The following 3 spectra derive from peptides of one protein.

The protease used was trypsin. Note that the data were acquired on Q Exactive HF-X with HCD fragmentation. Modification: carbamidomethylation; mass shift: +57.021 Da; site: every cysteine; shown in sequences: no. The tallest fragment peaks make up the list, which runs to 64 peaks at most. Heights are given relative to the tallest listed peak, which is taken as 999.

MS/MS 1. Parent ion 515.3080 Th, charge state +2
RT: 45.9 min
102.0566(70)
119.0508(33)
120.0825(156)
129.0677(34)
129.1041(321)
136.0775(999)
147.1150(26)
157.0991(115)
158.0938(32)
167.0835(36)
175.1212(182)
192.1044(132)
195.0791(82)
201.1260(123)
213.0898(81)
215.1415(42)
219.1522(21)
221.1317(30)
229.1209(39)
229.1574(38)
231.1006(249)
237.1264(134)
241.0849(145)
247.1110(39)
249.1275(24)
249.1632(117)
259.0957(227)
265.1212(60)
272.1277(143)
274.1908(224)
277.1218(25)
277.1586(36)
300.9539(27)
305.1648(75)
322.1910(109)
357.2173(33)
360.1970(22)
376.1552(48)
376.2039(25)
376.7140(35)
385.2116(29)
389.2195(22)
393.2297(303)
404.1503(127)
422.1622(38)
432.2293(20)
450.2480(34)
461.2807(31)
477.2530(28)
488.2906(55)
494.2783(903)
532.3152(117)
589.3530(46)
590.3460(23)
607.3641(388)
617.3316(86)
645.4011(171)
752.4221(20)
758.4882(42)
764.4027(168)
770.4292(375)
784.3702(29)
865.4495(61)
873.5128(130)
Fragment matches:
y1 +K: 147.1150
y4 +NTV: 461.2807
y5 +A: 532.3152
y6 +L: 645.4011
y7 +I: 758.4882
y8 +D: 873.5128
b2 +GV: 157.0991
b3 +D: 272.1277
b4 +I: 385.2116
y2-17: 229.1574
a2: 129.1041
a4: 357.2173
Peptide: GVDILANTVK (confidence 0.99)
Apparently also in the isolation window: YTFEVDVR, charge 2, m/z 514.76; its peaks: y1 175.1212, b2 265.1212, y2 274.1908, y3 389.2195, y4 488.2906, y5 617.3316, y6 764.4027, y7 865.4495

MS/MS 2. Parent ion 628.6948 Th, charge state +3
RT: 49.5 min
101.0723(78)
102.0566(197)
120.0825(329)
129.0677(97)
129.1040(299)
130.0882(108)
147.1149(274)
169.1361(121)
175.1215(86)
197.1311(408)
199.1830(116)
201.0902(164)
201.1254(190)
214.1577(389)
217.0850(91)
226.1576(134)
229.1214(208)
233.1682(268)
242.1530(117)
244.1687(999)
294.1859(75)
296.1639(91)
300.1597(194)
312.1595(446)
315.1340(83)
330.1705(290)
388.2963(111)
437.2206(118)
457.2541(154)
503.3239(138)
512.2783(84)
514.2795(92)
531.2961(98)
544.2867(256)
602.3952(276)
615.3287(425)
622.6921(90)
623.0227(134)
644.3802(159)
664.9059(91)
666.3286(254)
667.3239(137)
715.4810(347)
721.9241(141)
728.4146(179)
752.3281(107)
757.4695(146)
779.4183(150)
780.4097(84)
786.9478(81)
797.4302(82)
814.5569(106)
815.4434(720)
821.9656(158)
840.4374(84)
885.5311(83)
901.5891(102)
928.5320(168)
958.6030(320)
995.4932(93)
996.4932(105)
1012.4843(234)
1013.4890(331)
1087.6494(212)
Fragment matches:
y1 +K: 147.1149
y3 +KL: 388.2963
y4 +D: 503.3239
y5 +V: 602.3952
y6 +I: 715.4810
y7 +V: 814.5569
y8 +S: 901.5891
y9 +G: 958.6030
y10 +E: 1087.6494
y13^2 +AGL: 664.9059
y14^2 +N: 721.9241
y16^2 +AE: 821.9656
b2 +QI: 242.1530
b8: 797.4302
y1-18: 129.1040
y1-17: 130.0882
b3-17: 296.1639
b7-18: 666.3286
b8-18: 779.4183
a1: 101.0723
a2: 214.1577
precursor-18^3: 622.6921
precursor-17^3: 623.0227
GLE internal: 300.1597
AEN internal: 315.1340
imm E: 102.0566
Peptide: QIAENAGLEGSVIVDKLK (confidence 0.99)

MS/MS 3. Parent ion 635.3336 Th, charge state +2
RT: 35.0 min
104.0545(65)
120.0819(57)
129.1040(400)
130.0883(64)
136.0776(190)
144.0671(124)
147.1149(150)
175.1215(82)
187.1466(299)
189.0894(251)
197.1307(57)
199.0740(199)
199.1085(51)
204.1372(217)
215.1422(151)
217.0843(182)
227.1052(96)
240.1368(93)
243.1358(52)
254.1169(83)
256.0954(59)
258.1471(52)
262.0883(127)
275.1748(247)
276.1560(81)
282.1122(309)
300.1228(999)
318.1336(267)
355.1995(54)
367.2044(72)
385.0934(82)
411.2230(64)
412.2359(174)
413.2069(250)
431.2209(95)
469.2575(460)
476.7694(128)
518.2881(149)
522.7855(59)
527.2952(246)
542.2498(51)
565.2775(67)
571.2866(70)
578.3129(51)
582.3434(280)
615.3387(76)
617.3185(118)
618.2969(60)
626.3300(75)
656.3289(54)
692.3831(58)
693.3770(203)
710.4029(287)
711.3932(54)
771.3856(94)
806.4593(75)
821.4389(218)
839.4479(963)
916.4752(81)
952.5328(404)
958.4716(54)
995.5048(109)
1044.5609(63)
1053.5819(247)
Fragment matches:
y1 +K: 147.1149
y2 +G: 204.1372
y3 +A: 275.1748
y4 +H: 412.2359
y5 +G: 469.2575
y6 +L: 582.3434
y7 +Q: 710.4029
y8 +E: 839.4479
y9 +I: 952.5328
y9^2: 476.7694
y10 +T: 1053.5819
y10^2: 527.2952
b2 +DT: 217.0843
b3 +T: 318.1336
b4 +I: 431.2209
y1-18: 129.1040
y1-17: 130.0883
y3-17: 258.1471
y7-17: 693.3770
y8-18: 821.4389
y8-18^2: 411.2230
y10-18^2: 518.2881
b2-18: 199.0740
b3-18: 300.1228
b4-18: 413.2069
b5-18: 542.2498
a2: 189.0894
precursor-18^2: 626.3300
TI-28 internal: 187.1466
TI-18 internal: 197.1307
TI internal: 215.1422
IE internal: 243.1358
Peptide: DTTIEQLGHAGK (confidence 0.99)

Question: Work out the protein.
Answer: Chaperonin GroEL (groL, A0AAW9JW03, Carnobacterium maltaromaticum).

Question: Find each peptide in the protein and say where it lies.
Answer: GVDILANTVK (18-27), DTTIEQLGHAGK (309-320), QIAENAGLEGSVIVDKLK (450-467).

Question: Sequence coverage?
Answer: Out of 543 residues, 40; that is 7%.